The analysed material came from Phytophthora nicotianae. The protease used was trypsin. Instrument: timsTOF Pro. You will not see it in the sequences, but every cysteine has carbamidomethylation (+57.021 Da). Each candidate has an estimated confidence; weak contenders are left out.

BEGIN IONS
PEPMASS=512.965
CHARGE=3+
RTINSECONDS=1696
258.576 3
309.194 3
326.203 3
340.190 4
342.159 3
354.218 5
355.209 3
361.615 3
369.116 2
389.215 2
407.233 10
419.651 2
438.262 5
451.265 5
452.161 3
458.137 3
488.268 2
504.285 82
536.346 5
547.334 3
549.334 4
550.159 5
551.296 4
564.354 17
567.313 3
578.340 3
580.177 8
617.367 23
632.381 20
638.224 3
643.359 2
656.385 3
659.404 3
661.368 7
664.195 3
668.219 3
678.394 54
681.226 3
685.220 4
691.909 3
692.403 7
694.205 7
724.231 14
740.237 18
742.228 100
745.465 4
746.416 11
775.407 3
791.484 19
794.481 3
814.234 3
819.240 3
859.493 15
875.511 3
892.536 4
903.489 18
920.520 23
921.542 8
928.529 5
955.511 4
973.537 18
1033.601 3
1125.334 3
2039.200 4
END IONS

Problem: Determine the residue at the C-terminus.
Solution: K = lysine.

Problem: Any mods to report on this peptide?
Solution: Negative.

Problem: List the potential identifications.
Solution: KGPAPLNLEIPPYK
Posterior probability: 99%

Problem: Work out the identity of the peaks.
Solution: 340.19 is internal-EIP; 354.22 is b4; 407.23 is y3; 451.27 is b5; 504.29 is y4; 547.33 is b6-NH3; 564.35 is b6; 567.31 is internal-PLNLE; 617.37 is y5; 661.37 is b7-NH3; 678.39 is b7; 746.42 is y6; 791.48 is b8; 859.49 is y7; 903.49 is b9-NH3; 920.52 is b9; 955.51 is y8-H2O; 973.54 is y8; 1033.60 is b10

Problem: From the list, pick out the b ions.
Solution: b4, b5, b6, b7, b8, b9 and b10.

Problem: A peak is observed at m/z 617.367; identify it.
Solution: That peak, m/z 617.367, is y5: the last 5 residues (IPPYK), charge 1+.

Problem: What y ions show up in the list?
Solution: y3, y4, y5, y6, y7 and y8.